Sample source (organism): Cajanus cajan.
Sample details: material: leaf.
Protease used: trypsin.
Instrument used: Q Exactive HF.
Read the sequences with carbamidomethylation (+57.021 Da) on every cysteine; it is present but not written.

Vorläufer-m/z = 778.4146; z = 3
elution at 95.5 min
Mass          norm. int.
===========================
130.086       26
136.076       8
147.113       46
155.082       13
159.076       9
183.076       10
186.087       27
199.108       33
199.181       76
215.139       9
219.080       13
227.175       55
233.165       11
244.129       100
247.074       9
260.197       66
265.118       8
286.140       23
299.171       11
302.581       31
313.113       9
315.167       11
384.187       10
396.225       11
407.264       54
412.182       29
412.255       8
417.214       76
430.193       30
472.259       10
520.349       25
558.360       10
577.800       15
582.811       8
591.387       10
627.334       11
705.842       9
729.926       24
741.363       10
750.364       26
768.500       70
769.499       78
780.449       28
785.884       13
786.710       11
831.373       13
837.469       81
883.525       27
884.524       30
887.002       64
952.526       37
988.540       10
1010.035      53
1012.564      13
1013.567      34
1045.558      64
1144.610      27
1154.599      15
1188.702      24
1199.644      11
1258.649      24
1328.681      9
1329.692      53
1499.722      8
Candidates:
  SGVADMVNTGGRPGSAITAALFLK (almost certain)
Mods: none
Molecular formula: C101H169N29O32S
Calculated monoisotopic mass: 2332.2209 Da
Mass error: +0.5 ppm
Explained intensity: 48%
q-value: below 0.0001
Precursor neutral mass: 2332.222 Da
Residues the ladder does not order: S1-V3, G10-R12, P13-I17, T18-A19
Interpreted peaks:
y1-NH3 130.09
y1 147.11
internal PG 155.08
internal TG 159.08
internal IT 215.14
internal DM-CO 219.08
b3 244.13
internal DM 247.07
y2 260.20
internal VAD 286.14
b4 315.17
y3 407.26
b5-H2O 412.18
b5 430.19
y4 520.35
y5 591.39
y15(2+) 729.93
y16(2+) 780.45
b17(2+) 785.88
y17(2+) 837.47
y18(2+) 887.00
y19(2+) 952.53
y20(2+) 1010.04
y21(2+) 1045.56
y12 1188.70